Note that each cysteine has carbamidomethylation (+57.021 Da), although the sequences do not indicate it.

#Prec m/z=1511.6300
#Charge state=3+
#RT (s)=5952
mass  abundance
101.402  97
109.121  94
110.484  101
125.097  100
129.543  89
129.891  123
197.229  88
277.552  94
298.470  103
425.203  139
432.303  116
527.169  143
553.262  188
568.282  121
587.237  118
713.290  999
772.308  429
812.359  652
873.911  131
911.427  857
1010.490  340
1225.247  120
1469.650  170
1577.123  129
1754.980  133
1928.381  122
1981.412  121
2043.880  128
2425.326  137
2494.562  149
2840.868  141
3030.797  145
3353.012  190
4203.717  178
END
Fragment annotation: 425.20 [y3]; 553.26 [y4]; 713.29 [y5]; 812.36 [y6]; 911.43 [y7]; 1010.49 [y8]; 1469.65 [y12]; 772.31 [b8]; 527.17 [b6-H2O]
Plausible peptides:
1. DGAEDGQVEEEPLN[Deamidated]SEDDVSDEEGQELFDTENVVVCQYDK	very low
2. DGAEDGQVEEEPLNSEDDVSDEEGQ[Deamidated]ELFDTENVVVCQYDK	very low
3. DGAEDGQVEEEPLNSEDDVSDEEGQELFDTENVVVCQYDK with an M+1 precursor	very low
Measured neutral mass: 4531.868 Da

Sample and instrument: The sample is from Homo sapiens. Metastatic castration resistant prostate cancer tissues obtained at rapid autopsy were profiled by phosphoproteomics and integrated with mutational and transcriptomic data to infer activated kinases and signaling networks per patient. Patient pathway profiles were compared with prostate cancer cell lines such as 22Rv1. The sample: method: Q Exactive. Protease for the digest: trypsin. MS2 fragmentation method: HCD.